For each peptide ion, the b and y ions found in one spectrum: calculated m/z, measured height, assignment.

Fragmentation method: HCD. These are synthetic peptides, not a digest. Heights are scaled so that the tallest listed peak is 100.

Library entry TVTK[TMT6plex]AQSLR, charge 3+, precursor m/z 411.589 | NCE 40
175.119	100	y1
201.123	44	b2
288.203	9	y2
375.235	24	y3
466.298	16	y6++
503.294	15	y4
516.822	45	y7++
574.331	43	y5

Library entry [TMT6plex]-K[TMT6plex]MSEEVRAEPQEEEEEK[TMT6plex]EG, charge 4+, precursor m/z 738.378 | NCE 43
294.218	38	b1++
403.254	12	b3++
440.257	29	b7+++
467.775	40	b4++
506.950	34	b9+++
532.297	100	b5++
539.301	16	b10+++
562.340	83	y3
581.831	27	b6++
581.987	57	b11+++
587.428	39	b1
625.001	33	b12+++
659.881	15	b7++
668.015	48	b13+++
691.382	55	y4
711.030	23	b14+++
718.469	22	b2
759.921	36	b9++
808.448	17	b10++
820.425	60	y5
872.477	38	b11++
936.998	28	b12++
944.460	17	y14++
949.468	32	y6
1001.519	23	b13++
1066.041	21	b14++
1078.510	17	y7
1117.019	14	y17++
1130.562	22	b15++

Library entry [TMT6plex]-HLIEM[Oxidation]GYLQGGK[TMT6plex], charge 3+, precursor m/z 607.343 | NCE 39
217.152	6	y2++
240.660	2	b2++
245.663	2	y3++
297.202	7	b3++
361.724	24	b4++
367.229	37	b1
376.276	17	y1
433.297	25	y2
435.241	33	b5++
463.752	34	b6++
480.313	54	b2
490.319	100	y3
593.397	38	b3
618.377	50	y4
722.440	24	b4
731.461	23	y5
869.475	4	b5
926.497	15	b6
1089.560	5	b7

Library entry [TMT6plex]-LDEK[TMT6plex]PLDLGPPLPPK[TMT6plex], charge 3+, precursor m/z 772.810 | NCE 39
237.168	2	y2++
285.694	15	y3++
343.254	6	b1
376.276	49	y1
439.289	16	y6++
458.281	17	b2
472.794	13	b4++
473.328	31	y2
521.321	3	b5++
570.381	100	y3
577.863	7	b6++
587.324	6	b3
635.376	89	b7++
683.465	6	y4
691.918	10	b8++
720.429	36	b9++
768.956	17	b10++
780.518	7	y5
817.482	4	b11++
874.024	4	b12++
877.571	9	y6
934.592	4	y7
944.582	6	b4
1047.676	3	y8
1269.745	8	b7
1382.830	2	b8
1439.851	5	b9

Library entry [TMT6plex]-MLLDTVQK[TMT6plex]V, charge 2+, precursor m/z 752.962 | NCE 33
361.211	94	b1
474.295	74	b2
587.379	47	b3
603.403	47	y3
694.423	74	b8++
702.406	100	b4
803.519	81	y5
902.522	18	b6
918.546	37	y6
1030.580	15	b7
1031.630	34	y7
1144.714	27	y8

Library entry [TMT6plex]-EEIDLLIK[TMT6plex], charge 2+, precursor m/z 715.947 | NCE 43
359.213	30	b1
376.276	53	y1
488.255	48	b2
489.360	30	y2
601.339	11	b3
602.444	15	y3
715.528	28	y4
716.366	100	b4
829.450	44	b5
830.555	10	y5
942.535	27	b6
943.639	4	y6
1055.619	6	b7
1072.682	3	y7

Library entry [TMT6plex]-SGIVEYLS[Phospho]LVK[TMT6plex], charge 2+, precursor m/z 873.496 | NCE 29
317.202	22	b1
374.224	15	b2
376.276	100	y1
475.344	25	y2
487.308	58	b3
586.376	40	b4
588.428	39	y3
715.419	53	b5
755.427	8	y4
878.482	31	b6
991.566	30	b7
1031.574	9	y6
1370.717	10	b10

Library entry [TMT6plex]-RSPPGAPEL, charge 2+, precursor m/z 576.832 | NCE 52
132.102	30	y1
261.145	10	y2
334.208	33	b4++
358.197	40	y3
362.719	62	b5++
386.271	100	b1
398.237	12	b6++
446.764	6	b7++
473.303	30	b2
667.409	12	b4
680.361	6	y7
724.430	71	b5
795.467	17	b6

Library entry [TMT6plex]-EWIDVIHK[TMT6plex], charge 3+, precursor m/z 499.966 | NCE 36
257.171	60	y2++
313.713	6	y3++
359.213	11	b1
363.247	3	y4++
376.276	52	y1
513.335	68	y2
545.292	24	b2
626.419	11	y3
658.376	10	b3
725.487	2	y4
773.403	100	b4
840.514	3	y5
872.472	31	b5
985.556	6	b6

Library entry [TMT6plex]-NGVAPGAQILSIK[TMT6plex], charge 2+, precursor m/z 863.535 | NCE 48
344.213	41	b1
376.276	38	y1
401.235	100	b2
489.360	13	y2
500.303	74	b3
571.340	43	b4
576.392	17	y3
689.476	8	y4
725.414	9	b6
796.451	8	b7
802.560	3	y5
924.510	8	b8
1037.594	2	b9
1155.730	1	y9

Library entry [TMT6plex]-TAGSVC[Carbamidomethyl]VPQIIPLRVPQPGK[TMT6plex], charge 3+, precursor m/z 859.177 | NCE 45
331.218	38	b1
376.276	49	y1
402.255	18	b2
433.297	8	y2
459.276	22	b3
530.350	100	y3
546.308	63	b4
562.361	3	y8++
610.887	5	y9++
645.377	48	b5
667.430	3	y10++
755.461	46	y5
805.408	77	b6
836.527	6	y13++
854.530	7	y6
904.476	41	b7
1010.631	4	y7
1129.587	14	b9
1220.768	25	y9
1242.671	5	b10
1333.852	4	y10
1672.047	15	y13

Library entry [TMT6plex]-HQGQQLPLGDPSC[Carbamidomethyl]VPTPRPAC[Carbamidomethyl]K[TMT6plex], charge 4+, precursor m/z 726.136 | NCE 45
248.147	20	b2++
276.658	36	b3++
340.688	67	b4++
352.702	5	y4++
367.229	92	b1
376.276	53	y1
404.717	52	b5++
461.259	10	b6++
479.279	13	y6++
495.288	46	b2
536.306	9	y2
552.309	61	b3
578.329	22	y8++
627.863	5	y9++
680.368	100	b4
704.396	54	y4
707.878	9	y10++
751.394	7	y11++
799.921	72	y12++
808.426	55	b5
885.945	7	y14++
921.510	16	b6
957.550	7	y6
1155.651	45	y8
1254.719	8	y9
1598.834	5	y12